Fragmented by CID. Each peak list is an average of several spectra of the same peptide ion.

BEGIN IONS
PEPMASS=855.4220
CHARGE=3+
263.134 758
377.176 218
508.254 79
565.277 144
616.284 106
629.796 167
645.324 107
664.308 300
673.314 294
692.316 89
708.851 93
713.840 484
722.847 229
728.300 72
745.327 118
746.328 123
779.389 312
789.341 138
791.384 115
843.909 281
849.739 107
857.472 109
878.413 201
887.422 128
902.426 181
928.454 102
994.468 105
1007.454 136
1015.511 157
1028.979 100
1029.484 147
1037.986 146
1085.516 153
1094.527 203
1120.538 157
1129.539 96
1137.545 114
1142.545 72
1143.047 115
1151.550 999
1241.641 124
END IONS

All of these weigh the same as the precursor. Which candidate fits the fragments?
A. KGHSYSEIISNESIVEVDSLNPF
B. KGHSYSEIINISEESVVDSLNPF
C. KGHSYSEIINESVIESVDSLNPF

C (KGHSYSEIINESVIESVDSLNPF). The b and y ions that match come to 14 for A, 15 for B and 23 for C.

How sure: high
Ion assignments: 1151.550 is b21^2+, 263.134 is y2, 713.840 is b13-H2O^2+, 779.389 is b14^2+, 664.308 is b12-H2O^2+, 673.314 is b12^2+, 843.909 is b15^2+, 722.847 is b13^2+, 377.176 is y3, 1094.527 is b20^2+, 878.413 is y8, 902.426 is b8, 629.796 is b11^2+, 1120.538 is y10, 1015.511 is b9, 1085.516 is b20-H2O^2+, 1029.484 is b19-NH3^2+, 1037.986 is b19^2+, 565.277 is b10^2+, 789.341 is b7, 1007.454 is y9, 887.422 is b16^2+, 791.384 is y7, 1143.047 is b21-NH3^2+, 849.739 is precursor-NH3^3+, 994.468 is b18^2+, 928.454 is b17-NH3^2+, 1028.979 is b19-H2O^2+, 1129.539 is b10, 692.316 is y6, 508.254 is b9^2+, 1142.545 is b21-H2O^2+